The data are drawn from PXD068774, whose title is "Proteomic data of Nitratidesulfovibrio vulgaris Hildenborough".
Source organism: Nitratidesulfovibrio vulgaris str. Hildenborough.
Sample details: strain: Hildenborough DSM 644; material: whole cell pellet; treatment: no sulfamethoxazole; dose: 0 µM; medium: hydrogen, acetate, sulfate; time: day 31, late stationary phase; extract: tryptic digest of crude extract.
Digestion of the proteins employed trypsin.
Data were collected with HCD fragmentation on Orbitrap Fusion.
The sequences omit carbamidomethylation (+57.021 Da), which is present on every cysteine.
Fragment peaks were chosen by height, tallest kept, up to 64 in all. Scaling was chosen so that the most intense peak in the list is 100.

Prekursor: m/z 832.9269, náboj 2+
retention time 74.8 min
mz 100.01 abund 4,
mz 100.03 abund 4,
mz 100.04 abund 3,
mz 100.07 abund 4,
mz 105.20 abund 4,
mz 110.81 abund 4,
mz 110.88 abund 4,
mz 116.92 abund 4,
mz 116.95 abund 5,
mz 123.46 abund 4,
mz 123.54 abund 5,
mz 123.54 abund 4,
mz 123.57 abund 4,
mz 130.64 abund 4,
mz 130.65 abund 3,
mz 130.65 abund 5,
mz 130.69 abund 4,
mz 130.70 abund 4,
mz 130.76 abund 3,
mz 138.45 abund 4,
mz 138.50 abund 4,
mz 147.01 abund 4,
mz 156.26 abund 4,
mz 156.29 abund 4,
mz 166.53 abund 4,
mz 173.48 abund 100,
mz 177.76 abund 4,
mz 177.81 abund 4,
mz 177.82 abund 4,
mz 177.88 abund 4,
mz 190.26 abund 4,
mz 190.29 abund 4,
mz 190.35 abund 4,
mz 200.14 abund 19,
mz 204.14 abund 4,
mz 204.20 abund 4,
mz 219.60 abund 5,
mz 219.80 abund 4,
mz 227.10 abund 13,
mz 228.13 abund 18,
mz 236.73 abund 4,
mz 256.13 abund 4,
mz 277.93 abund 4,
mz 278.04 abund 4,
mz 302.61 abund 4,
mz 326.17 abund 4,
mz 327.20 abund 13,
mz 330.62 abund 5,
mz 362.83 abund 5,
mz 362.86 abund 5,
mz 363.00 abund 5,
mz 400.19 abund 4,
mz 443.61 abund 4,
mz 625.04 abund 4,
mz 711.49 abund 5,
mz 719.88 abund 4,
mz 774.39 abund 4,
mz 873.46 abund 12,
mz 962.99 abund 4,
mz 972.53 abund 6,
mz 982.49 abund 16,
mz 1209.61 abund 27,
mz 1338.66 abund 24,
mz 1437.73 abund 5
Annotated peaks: 982.49 is y8 | 1209.61 is y11 +GGL | 1338.66 is y12 +E | 1437.73 is y13 +V | 228.13 is b2 +NL | 327.20 is b3 +V | 200.14 is a2
Peptide call: NLVEGGLTTEEYLAR
Est. probability: 90%
Molecular formula: C72H117N19O26
Monoisotopic mass: 1663.8417 Da
Precursor mass error: -1.5 ppm
Backbone bonds with an ion: 4 of 14
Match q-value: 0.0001
Protein match: Rhodanese-like domain protein (DVU_1973, Q72AL9)
Protein positions: 198-212